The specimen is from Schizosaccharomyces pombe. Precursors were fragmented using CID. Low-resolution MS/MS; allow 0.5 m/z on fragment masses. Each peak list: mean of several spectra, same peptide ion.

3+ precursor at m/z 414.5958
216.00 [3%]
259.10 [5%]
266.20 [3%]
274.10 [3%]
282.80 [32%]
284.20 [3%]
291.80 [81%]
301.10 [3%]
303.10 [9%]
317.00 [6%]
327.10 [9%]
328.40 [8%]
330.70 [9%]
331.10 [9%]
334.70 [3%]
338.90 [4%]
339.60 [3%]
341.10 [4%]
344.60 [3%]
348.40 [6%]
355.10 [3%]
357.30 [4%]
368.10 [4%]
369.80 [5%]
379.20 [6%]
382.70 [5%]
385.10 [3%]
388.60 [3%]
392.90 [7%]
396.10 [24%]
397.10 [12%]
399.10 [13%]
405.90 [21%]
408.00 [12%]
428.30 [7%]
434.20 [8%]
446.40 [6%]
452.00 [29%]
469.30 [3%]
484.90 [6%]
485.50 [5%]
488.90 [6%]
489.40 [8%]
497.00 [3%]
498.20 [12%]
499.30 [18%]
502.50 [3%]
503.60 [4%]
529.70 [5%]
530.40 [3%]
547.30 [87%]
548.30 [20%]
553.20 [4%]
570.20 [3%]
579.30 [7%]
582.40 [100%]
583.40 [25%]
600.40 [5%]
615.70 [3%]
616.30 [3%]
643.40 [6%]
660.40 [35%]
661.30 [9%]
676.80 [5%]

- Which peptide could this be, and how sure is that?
  HQPALIPIKPK, confident

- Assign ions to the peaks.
  y5 at 582.40, b5 at 547.30, y5++ at 291.80, b6 at 660.40, y5 M+1 at 583.40, b6++ at 331.10, b6 M+1 at 661.30, b4 at 434.20, b2 at 266.20

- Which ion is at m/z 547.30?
  The m/z 547.30 peak is b5, meaning the first 5 residues (HQPAL), charge 1+.

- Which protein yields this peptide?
  Protein mak16 (mak16, Q9UTE6), residues 129 to 139.

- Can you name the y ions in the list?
  y5.

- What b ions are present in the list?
  b2, b4, b5 and b6.